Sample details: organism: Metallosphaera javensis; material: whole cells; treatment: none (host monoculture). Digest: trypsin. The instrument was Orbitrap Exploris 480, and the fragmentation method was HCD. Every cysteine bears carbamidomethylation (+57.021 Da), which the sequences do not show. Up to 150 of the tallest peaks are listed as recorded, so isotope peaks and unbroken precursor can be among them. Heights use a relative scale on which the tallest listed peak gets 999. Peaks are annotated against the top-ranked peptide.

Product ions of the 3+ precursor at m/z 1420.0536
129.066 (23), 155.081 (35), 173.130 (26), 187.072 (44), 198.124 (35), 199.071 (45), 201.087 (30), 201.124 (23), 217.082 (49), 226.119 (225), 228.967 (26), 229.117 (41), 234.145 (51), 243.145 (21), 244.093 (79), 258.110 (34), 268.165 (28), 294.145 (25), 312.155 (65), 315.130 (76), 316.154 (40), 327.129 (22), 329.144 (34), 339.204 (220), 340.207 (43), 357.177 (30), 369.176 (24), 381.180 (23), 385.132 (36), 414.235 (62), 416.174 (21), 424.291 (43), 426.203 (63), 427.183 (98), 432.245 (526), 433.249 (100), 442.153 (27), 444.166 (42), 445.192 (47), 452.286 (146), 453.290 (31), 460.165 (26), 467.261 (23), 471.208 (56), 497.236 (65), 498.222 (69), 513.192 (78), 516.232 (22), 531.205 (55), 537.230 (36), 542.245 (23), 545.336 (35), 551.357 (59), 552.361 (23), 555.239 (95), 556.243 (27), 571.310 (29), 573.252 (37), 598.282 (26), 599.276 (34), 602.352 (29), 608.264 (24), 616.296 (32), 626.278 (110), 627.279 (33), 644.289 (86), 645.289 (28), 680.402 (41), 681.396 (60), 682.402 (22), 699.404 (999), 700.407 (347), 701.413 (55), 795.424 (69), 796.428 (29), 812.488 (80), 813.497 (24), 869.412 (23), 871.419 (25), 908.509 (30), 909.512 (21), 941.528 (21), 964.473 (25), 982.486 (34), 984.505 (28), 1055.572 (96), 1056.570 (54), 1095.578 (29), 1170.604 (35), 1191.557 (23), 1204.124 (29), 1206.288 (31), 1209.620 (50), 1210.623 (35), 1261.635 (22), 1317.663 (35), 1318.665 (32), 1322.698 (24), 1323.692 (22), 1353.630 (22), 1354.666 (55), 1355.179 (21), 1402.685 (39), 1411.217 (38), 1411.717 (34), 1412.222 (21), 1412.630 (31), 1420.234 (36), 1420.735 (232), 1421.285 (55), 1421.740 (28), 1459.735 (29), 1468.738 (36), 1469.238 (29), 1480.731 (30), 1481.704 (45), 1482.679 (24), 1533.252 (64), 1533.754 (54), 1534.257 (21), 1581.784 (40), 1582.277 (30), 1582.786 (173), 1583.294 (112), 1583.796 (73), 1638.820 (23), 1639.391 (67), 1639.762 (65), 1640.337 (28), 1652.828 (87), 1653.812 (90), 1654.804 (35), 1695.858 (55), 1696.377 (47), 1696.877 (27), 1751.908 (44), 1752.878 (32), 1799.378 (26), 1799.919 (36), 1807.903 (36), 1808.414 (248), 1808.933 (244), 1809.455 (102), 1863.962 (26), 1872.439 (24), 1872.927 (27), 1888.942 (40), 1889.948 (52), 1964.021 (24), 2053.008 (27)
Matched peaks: AG internal (129.066); PG internal (155.081); SI-CO internal (173.130); DA internal (187.072); PQ-CO internal (198.124); b2-H2O (199.071); SI internal (201.124); b2 (217.082); PQ internal (226.119); ID internal (229.117); y2 (234.145); NE internal (244.093); IPG internal (268.165); b3-H2O (312.155); DAGA internal (315.130); PQL internal (339.204); PQL internal isotope (340.207); NEI internal (357.177); y4-H2O (414.235); b4-H2O (427.183); y4 (432.245); y4 isotope (433.249); b4 (445.192); PQLI internal (452.286); PQLI internal isotope (453.290); b5-H2O (498.222); b5 (516.232); y5 (545.336); PQLIV internal (551.357); PQLIV internal isotope (552.361); b6-H2O (555.239); b6-H2O isotope (556.243); b6 (573.252); y6 (602.352); a7 (616.296); b7-H2O (626.278); b7-H2O isotope (627.279); b7 (644.289); b7 isotope (645.289); PQLIVE internal (680.402); y7-H2O (681.396); y7-H2O isotope (682.402); y7 (699.404); y7 isotope (700.407); y7 2nd isotope (701.413); y8 (812.488); y8 isotope (813.497); y9 (941.528); b10-H2O (964.473); b10 (982.486); y10 (1055.572); y10 isotope (1056.570); b11 (1095.578); y11 (1170.604); y12 (1317.663); y12 isotope (1318.665); y13 (1480.731); y14 (1581.784); y28++ (1638.820); y15 (1652.828); y17 (1888.942); y17 isotope (1889.948)
Leading candidate: ESIDAGAPQLIVEDLWDLLQYHVATYFDNEIPGLPTSK
Probability: 0.90
Other candidates: n/a
Chemical formula: C195H293N45O62 | Precursor error: +5.4 ppm | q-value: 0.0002 | Neutral mass: 4257.139 Da | Residues whose order the peaks leave open: E1-S2, I3-D4, P8-L10, V12-Y21, H22-V23, P35-T36, S37-K38